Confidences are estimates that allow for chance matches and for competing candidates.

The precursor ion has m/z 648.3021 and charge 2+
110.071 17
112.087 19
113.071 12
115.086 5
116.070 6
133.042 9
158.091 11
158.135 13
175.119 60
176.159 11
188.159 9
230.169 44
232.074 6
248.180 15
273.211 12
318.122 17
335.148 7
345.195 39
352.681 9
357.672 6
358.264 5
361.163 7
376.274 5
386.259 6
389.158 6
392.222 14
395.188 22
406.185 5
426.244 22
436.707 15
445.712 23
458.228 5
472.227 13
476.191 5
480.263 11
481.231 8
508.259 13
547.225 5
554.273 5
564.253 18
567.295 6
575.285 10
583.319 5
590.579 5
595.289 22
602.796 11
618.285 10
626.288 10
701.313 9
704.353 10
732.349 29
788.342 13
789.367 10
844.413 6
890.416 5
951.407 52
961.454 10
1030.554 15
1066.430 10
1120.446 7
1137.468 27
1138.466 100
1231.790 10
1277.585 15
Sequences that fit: {"(tmt)-DYSHGTAC(cam)R": "near certain"}
PTMs: a TMT 6/10/11-plex tag on the N-terminus and carbamidomethylation on C8 | Calculated mass: 1294.5927 Da | Source protein: Ras modification protein ERF4 (NEMVEDRAFT_v1g4557, A7SVB8)
Annotated peaks: 175.119 y1; 335.148 y2; 406.185 y3; 564.253 y5; 701.313 y6; 788.342 y7; 951.407 y8; 345.195 b1; 508.259 b2; 595.289 b3; 732.349 b4; 789.367 b5; 395.188 b5^2; 890.416 b6; 445.712 b6^2; 961.454 b7; 481.231 b7^2; 158.091 y1-NH3; 318.122 y2-NH3; 389.158 y3-NH3; 547.225 y5-NH3; 357.672 b4-H2O^2; 436.707 b6-H2O^2; 472.227 b7-H2O^2; 480.263 a2; 567.295 a3; 704.353 a4; 232.074 internal-AC(cam); 110.071 H immonium; 112.087 R-NH3 immonium; 133.042 C(cam) immonium; 230.169 whole tag

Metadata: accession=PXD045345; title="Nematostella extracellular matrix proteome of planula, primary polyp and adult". Organism: Nematostella vectensis. Conditions of this sample: material: decellularized mesoglea (extracellular matrix). Protease for the digest: trypsin. Mass spectrometer used: Q Exactive.